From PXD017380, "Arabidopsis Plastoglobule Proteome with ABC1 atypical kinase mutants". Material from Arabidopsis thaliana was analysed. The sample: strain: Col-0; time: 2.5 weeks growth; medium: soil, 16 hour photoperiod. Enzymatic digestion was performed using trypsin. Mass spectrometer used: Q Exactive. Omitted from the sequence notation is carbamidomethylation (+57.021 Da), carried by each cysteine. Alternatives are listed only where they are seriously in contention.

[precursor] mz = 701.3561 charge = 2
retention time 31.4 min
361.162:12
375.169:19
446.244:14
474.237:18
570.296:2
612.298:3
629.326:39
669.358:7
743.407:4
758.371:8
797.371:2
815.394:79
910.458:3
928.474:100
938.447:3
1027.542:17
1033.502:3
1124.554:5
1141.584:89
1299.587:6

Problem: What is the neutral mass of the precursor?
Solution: M = (m/z − 1.00728) × 2 = 1400.698 Da.

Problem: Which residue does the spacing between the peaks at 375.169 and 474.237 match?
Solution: The separation is 99.068, consistent with valine (V) at residue mass 99.068.

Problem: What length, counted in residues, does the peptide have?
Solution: 12 residues in total.

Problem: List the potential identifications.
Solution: IM[Oxidation]NVLGEPIDER
Conf.: confident
Alternatives: none close

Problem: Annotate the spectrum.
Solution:
b3	375.169
a4	446.244
b4	474.237
b5-NH3	570.296
y5-NH3	612.298
y5	629.326
parent-CH4SO(2+)	669.358
y6	758.371
y7-H2O	797.371
y7	815.394
y8-H2O	910.458
y8	928.474
y9	1027.542
y10-NH3	1124.554
y10	1141.584

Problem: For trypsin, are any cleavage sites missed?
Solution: No missed cleavages.

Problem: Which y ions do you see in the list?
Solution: y5, y6, y7, y8, y9 and y10.